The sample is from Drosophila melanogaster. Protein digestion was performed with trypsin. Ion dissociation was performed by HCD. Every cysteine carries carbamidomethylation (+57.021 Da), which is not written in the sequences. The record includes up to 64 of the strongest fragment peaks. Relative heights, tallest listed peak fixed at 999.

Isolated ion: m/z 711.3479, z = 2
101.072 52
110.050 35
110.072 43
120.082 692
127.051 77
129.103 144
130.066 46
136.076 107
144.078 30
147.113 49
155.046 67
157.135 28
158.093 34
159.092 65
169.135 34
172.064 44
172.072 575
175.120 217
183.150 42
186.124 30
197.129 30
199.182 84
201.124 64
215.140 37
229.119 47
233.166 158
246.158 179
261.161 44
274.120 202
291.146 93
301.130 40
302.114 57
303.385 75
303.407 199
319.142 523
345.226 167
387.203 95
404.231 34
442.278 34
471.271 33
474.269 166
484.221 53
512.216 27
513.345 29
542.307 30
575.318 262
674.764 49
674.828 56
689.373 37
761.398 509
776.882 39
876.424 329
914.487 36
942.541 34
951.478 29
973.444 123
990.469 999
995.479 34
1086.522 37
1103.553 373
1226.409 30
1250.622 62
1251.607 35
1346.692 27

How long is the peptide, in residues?
12 residues in total.

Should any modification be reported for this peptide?
No, there is none to report.

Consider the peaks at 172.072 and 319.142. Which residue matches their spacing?
They sit 147.070 apart, and that matches phenylalanine (F) (residue mass 147.068).

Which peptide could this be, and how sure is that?
- GNFLNDWTEVAR (near certain)

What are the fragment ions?
120.082 -> F immonium, 144.078 -> a2, 155.046 -> b2-NH3, 158.093 -> y1-NH3, 159.092 -> W immonium, 172.072 -> b2, 175.120 -> y1, 201.124 -> EV-CO internal, 229.119 -> EV internal, 233.166 -> FL-CO internal, 246.158 -> y2, 261.161 -> FL internal, 291.146 -> a3, 301.130 -> b3-H2O, 302.114 -> b3-NH3, 319.142 -> b3, 345.226 -> y3, 474.269 -> y4, 575.318 -> y5, 761.398 -> y6, 876.424 -> y7, 973.444 -> y8-NH3, 990.469 -> y8, 1086.522 -> y9-NH3, 1103.553 -> y9, 1250.622 -> y10

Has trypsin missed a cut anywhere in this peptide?
It has none.

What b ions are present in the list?
b2 and b3.

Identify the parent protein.
Probable enoyl-CoA hydratase, mitochondrial (Echs1, Q7JR58), residues 119 to 130.

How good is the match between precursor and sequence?
Error in ppm: +5.4 (calculated m/z 711.3440).